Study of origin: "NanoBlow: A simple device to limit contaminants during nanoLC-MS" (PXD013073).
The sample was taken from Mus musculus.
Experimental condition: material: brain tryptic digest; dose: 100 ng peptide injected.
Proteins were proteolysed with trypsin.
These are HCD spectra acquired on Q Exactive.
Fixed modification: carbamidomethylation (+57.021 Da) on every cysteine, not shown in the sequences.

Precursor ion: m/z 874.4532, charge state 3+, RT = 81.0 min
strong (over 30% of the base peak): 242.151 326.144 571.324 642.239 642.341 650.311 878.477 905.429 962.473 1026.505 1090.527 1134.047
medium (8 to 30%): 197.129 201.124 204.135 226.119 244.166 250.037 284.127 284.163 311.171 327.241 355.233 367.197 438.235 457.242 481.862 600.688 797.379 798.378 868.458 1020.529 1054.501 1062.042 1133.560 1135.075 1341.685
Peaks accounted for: 204.135 y2 +GK | 367.197 y3 +Y | 438.235 y4 +A | 650.311 y6 +PD | 797.379 y7 +F | 1054.501 y10 +GAQ(deam) | 962.473 y19++ | 1026.505 y21++ +GA | 1090.527 y23++ +GA | 1134.047 y24++ +S | 242.151 b3 +LGA | 355.233 b4 +L | 327.241 a4 | 201.124 internal LS | 284.127 internal PDA
Suggested sequence: LGALSGAGALGLASYGAHGAQ(deam)FPDAYGK
Posterior probability: 80%
Next best: nothing close